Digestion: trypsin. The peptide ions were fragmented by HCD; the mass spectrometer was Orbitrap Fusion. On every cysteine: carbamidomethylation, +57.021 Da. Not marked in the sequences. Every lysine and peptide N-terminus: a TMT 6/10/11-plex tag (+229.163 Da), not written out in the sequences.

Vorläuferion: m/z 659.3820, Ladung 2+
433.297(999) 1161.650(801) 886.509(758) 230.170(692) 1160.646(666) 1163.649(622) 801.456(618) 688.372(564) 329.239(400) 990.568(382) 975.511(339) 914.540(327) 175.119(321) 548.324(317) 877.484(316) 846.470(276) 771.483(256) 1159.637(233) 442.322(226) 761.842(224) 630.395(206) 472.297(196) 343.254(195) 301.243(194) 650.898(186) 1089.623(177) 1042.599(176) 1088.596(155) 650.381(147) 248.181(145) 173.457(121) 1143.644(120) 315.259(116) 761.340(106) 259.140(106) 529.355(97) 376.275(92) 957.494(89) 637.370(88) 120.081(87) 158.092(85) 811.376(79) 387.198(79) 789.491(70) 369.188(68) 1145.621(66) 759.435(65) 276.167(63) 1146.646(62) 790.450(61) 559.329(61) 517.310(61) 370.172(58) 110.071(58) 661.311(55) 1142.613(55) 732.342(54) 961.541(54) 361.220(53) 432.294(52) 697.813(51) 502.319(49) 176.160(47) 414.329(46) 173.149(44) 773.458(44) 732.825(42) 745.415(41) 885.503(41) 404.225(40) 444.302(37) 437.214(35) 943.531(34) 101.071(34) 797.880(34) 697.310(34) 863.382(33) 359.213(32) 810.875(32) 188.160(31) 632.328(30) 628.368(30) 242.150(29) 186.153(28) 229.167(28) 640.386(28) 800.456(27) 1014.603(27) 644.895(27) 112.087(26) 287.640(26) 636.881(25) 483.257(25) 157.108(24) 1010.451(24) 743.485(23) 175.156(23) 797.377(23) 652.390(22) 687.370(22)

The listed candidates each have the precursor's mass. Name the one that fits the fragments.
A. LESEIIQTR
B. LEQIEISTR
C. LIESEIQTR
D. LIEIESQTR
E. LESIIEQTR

Candidate A.

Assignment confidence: 99%
Marked peaks:
175.119: y1
276.167: y2
404.225: y3
517.310: y4
630.395: y5
759.435: y6
846.470: y7
975.511: y8
343.254: b1
472.297: b2
559.329: b3
688.372: b4
801.456: b5
914.540: b6
1042.599: b7
1143.644: b8
157.108: y1-H2O
158.092: y1-NH3
259.140: y2-NH3
387.198: y3-NH3
957.494: y8-H2O
315.259: a1
444.302: a2
773.458: a5
1014.603: a7
650.381: prec-H2O²⁺
101.071: immonium Q
112.087: immonium R-NH3
230.170: whole tag